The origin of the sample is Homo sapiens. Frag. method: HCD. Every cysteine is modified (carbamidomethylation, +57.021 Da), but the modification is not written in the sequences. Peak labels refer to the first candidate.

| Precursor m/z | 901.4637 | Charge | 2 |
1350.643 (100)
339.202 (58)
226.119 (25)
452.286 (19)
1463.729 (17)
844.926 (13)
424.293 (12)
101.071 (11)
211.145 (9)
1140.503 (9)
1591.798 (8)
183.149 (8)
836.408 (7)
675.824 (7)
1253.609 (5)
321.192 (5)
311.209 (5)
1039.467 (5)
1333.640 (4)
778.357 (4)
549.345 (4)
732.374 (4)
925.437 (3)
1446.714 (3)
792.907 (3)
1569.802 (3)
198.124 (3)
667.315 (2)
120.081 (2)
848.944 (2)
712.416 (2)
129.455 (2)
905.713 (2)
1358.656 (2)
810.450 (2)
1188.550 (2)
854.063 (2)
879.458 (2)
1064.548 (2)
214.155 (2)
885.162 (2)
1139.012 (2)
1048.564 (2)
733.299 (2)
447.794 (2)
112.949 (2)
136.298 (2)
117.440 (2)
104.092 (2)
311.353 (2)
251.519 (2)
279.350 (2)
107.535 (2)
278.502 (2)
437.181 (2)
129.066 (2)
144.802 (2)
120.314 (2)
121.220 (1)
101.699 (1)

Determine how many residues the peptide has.
15 residues in total.

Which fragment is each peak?
778.357 [y6]; 1039.467 [y8]; 1140.503 [y9]; 1253.609 [y10]; 1350.643 [y11]; 675.824 [y11^2+]; 1463.729 [y12]; 732.374 [y12^2+]; 1591.798 [y13]; 844.926 [y14^2+]; 211.145 [b2]; 339.202 [b3]; 452.286 [b4]; 549.345 [b5]; 848.944 [b14^2+]; 1333.640 [y11-NH3]; 667.315 [y11-NH3^2+]; 1446.714 [y12-NH3]; 836.408 [y14-NH3^2+]; 321.192 [b3-H2O]; 183.149 [a2]; 311.209 [a3]; 424.293 [a4]; 198.124 [internal PQ-CO]; 226.119 [internal PQ]; 101.071 [immonium Q]; 120.081 [immonium F]

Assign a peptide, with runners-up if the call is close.
LPQLPITNFSRDWQS (prob. 99%)

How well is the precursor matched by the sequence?
Theoretical m/z = 901.4652, thus error = -1.7 ppm.

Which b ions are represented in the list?
b2, b3, b4, b5 and b14.

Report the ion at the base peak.
It is y11 at m/z 1350.643: the last 11 residues (PITNFSRDWQS), charge 1+.